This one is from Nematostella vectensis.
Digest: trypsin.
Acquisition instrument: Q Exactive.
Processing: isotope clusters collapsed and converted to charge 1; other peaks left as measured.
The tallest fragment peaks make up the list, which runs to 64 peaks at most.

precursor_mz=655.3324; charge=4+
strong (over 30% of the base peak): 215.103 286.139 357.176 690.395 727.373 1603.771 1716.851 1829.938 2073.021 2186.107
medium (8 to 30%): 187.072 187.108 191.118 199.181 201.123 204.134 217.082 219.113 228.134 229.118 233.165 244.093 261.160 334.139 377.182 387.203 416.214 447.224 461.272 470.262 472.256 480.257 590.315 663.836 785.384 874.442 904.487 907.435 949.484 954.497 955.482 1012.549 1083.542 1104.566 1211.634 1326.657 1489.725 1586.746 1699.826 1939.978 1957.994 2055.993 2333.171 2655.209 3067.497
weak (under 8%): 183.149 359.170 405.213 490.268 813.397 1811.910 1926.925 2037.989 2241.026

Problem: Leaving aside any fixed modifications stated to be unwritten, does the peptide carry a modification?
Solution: The answer is no.

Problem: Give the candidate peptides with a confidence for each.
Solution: VDAFLDQLINYDKENIHESNLK
ID confidence: near certain, 99%

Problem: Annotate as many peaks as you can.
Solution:
ion	m/z
y4	461.27
y5	590.32
y6	727.37
y8	954.50
y9	1083.54
y10	1211.63
y11	1326.66
y11++	663.84
y12	1489.73
y13	1603.77
y14	1716.85
y15	1829.94
y16	1957.99
y17	2073.02
y18	2186.11
y19	2333.17
b2	215.10
b3	286.14
y13-NH3	1586.75
y14-NH3	1699.83
y16-H2O	1939.98
y17-NH3	2055.99
a2	187.11
internal DA	187.07
internal AF-CO	191.12
internal LD-CO	201.12
internal ES	217.08
internal AF	219.11
internal IN	228.13
internal LD	229.12
internal FL-CO	233.17
internal DQ	244.09
internal FL	261.16
internal DAF	334.14
internal LDQ	357.18
internal DAFL	447.22
internal LDQL	470.26